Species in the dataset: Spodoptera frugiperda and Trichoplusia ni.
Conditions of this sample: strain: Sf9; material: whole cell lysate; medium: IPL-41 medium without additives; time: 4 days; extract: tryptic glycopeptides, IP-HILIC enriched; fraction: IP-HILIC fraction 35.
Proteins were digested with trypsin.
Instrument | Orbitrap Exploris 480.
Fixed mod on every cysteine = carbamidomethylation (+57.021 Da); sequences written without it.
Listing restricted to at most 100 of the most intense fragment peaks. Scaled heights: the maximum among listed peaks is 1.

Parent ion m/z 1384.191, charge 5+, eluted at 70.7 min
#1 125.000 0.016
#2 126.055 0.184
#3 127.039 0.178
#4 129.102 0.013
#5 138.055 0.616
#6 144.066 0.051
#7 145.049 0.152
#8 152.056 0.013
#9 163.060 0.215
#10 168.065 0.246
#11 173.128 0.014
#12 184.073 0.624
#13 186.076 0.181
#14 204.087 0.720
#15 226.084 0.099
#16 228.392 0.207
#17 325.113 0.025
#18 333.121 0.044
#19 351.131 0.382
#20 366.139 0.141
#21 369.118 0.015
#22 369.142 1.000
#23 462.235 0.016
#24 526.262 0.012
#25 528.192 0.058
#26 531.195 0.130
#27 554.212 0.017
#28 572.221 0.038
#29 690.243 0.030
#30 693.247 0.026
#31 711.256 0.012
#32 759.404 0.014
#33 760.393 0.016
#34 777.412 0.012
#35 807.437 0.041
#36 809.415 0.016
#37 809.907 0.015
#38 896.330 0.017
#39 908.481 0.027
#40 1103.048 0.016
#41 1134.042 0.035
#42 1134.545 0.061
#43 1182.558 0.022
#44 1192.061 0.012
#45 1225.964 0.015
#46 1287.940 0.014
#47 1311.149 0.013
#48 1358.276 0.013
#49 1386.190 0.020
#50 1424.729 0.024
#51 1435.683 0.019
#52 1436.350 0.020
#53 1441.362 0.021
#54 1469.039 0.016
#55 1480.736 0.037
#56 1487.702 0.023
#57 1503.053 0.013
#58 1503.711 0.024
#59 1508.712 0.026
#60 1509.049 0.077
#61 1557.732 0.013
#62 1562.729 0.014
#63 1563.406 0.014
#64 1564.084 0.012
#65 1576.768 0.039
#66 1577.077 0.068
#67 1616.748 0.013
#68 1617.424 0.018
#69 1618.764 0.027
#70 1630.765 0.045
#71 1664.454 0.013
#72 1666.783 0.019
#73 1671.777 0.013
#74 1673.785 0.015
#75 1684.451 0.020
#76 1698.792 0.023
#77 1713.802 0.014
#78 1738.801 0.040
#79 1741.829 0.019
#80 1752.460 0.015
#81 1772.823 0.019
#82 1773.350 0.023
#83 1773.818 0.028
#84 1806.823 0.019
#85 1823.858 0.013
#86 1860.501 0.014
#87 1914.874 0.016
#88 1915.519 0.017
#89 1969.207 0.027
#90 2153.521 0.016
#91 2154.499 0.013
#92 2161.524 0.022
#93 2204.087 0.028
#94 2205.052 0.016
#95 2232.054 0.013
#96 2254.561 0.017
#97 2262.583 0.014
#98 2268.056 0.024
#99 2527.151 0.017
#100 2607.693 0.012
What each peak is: no ion series assigned
Top hit: not identified
Neutral mass: 6915.919 Da